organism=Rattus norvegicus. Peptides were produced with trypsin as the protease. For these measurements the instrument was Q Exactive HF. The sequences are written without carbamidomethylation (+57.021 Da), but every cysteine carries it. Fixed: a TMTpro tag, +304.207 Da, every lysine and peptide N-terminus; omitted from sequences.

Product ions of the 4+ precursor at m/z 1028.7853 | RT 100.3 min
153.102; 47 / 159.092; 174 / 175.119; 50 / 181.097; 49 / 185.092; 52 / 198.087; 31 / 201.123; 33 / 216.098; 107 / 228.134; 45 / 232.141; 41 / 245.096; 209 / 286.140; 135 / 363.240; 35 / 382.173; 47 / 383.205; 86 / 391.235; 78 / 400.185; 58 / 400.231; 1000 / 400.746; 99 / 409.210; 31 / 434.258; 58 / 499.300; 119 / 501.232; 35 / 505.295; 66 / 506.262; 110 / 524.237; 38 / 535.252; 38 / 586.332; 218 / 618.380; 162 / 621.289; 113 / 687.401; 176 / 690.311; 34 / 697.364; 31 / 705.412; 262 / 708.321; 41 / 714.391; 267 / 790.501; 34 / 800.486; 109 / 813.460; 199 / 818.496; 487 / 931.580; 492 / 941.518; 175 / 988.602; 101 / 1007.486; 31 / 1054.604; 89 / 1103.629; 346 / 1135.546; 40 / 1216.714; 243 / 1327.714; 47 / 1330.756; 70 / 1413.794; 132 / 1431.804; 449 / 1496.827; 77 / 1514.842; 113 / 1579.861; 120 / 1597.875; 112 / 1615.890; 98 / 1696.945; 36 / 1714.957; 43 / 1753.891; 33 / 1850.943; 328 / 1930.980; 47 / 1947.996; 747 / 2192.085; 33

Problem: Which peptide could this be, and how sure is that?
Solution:
  EALSIIGDINTTTVSTPM(ox)PPPVDDSWLQVQSVPAGR, confident

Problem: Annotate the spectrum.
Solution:
159.092	W immonium
175.119	y1
198.087	int. NT-18
201.123	int. LS
216.098	int. NT
228.134	int. IN
232.141	y2
245.096	int. PM(ox)
286.140	int. IGD
383.205	y4-17
391.235	int. PPPV
400.185	int. GDIN
400.231	y4
409.210	int. PPVD
434.258	b1
499.300	y5
505.295	b2
506.262	int. PPPVD
524.237	int. PPVDD
586.332	y6
618.380	b3
621.289	int. PPPVDD
687.401	b4-18
697.364	y7-17
705.412	b4
714.391	y7
790.501	a5
800.486	b5-18
813.460	y8
818.496	b5
931.580	b6
941.518	y9
988.602	b7
1054.604	y10
1103.629	b8
1216.714	b9
1327.714	y12
1330.756	b10
1413.794	b11-18
1431.804	b11
1514.842	b12-18
1615.890	b13-18
1714.957	b14-18
1753.891	y16
1850.943	y17
1930.980	y18-17
1947.996	y18
2192.085	y20

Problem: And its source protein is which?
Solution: Dynamin-1 (Dnm1, P21575), residues 737 to 772.

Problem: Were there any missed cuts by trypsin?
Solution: There are none.

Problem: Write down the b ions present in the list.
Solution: b1, b2, b3, b4, b5, b6, b7, b8, b9, b10 and b11.

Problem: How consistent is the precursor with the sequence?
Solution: The calculated value is m/z 1028.7850, and the resulting error is +0.3 ppm.